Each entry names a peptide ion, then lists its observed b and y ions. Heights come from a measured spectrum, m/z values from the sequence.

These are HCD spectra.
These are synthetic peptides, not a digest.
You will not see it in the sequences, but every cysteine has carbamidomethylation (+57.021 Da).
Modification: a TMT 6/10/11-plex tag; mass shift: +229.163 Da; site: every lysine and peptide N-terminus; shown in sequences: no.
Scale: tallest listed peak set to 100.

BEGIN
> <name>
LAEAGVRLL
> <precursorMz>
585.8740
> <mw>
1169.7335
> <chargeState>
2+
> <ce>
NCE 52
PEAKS
132.102 5.0 (y1)
245.186 10.0 (y2)
343.254 61.0 (b1)
401.287 8.0 (y3)
414.291 46.0 (b2)
463.785 3.0 (b7 2+)
500.355 3.0 (y4)
543.334 100.0 (b3)
557.377 5.0 (y5)
614.371 51.0 (b4)
628.414 22.0 (y6)
671.393 89.0 (b5)
757.457 4.0 (y7)
770.461 8.0 (b6)
828.494 13.0 (y8)
END

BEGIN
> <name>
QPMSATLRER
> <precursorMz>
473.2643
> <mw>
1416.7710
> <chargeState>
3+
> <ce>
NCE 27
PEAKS
175.119 66.0 (y1)
287.177 5.0 (y4 2+)
304.162 7.0 (y2)
337.701 7.0 (y5 2+)
358.229 81.0 (b1)
373.219 7.0 (y6 2+)
416.735 4.0 (y7 2+)
455.282 3.0 (b2)
460.263 5.0 (y3)
530.782 95.0 (y9 2+)
557.816 16.0 (b8 2+)
573.347 4.0 (y4)
586.322 22.0 (b3)
622.337 100.0 (b9 2+)
673.354 13.0 (b4)
744.391 16.0 (b5)
832.464 5.0 (y7)
845.439 8.0 (b6)
END

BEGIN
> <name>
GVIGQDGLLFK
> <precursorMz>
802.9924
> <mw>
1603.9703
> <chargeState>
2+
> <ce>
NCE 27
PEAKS
287.192 19.0 (b1)
376.276 72.0 (y1)
386.260 82.0 (b2)
499.344 74.0 (b3)
523.344 57.0 (y2)
556.366 17.0 (b4)
610.366 3.0 (y9 2+)
636.428 28.0 (y3)
684.424 19.0 (b5)
749.512 5.0 (y4)
799.451 100.0 (b6)
806.534 96.0 (y5)
856.473 7.0 (b7)
921.561 11.0 (y6)
969.557 14.0 (b8)
1049.619 4.0 (y7)
1082.641 17.0 (b9)
1106.641 27.0 (y8)
1219.725 17.0 (y9)
1229.709 11.0 (b10)
END

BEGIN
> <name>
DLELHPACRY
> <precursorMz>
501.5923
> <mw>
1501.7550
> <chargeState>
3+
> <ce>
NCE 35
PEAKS
333.655 25.0 (y5 2+)
338.182 1.0 (y2)
345.197 10.0 (b1)
402.185 5.0 (y6 2+)
419.237 8.0 (b5 2+)
458.281 11.0 (b2)
498.213 7.0 (y3)
569.250 17.0 (y4)
587.324 82.0 (b3)
666.303 100.0 (y5)
700.408 63.0 (b4)
803.362 3.0 (y6)
837.467 4.0 (b5)
END

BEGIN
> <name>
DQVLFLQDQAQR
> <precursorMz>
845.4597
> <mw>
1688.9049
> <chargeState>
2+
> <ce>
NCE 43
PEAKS
175.119 49.0 (y1)
303.178 8.0 (y2)
345.197 82.0 (b1)
374.215 11.0 (y3)
473.256 100.0 (b2)
502.273 77.0 (y4)
572.324 67.0 (b3)
617.300 10.0 (y5)
685.408 75.0 (b4)
745.359 7.0 (y6)
832.477 47.0 (b5)
945.561 6.0 (b6)
1005.511 12.0 (y8)
1073.619 12.0 (b7)
1118.595 13.0 (y9)
1188.646 6.0 (b8)
1217.664 7.0 (y10)
1345.722 12.0 (y11)
END

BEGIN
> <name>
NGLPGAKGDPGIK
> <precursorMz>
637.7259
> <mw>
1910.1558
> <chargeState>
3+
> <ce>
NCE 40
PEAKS
344.213 10.0 (b1)
376.276 23.0 (y1)
401.235 29.0 (b2)
489.360 3.0 (y2)
514.319 35.0 (b3)
546.381 7.0 (y3)
548.848 4.0 (b7 2+)
577.358 2.0 (b8 2+)
586.874 2.0 (y7 2+)
611.371 1.0 (b4)
622.392 1.0 (y8 2+)
634.872 55.0 (b9 2+)
643.434 100.0 (y4)
650.903 1.0 (y9 2+)
668.393 3.0 (b5)
699.429 22.0 (y10 2+)
711.909 3.0 (b11 2+)
739.430 5.0 (b6)
755.971 1.0 (y11 2+)
758.461 2.0 (y5)
768.451 2.0 (b12 2+)
815.482 4.0 (y6)
1268.736 5.0 (b9)
1397.852 2.0 (y10)
END

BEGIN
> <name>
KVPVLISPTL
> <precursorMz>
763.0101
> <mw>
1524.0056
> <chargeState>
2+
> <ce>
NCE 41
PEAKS
132.102 4.8 (y1)
233.150 38.7 (y2)
330.202 32.2 (y3)
417.234 4.8 (y4)
498.355 100.0 (b5 2+)
554.897 14.5 (b6 2+)
587.428 87.1 (b1)
598.413 6.5 (b7 2+)
686.497 46.8 (b2)
783.549 3.2 (b3)
882.618 25.8 (b4)
995.702 17.7 (b5)
1108.786 3.2 (b6)
END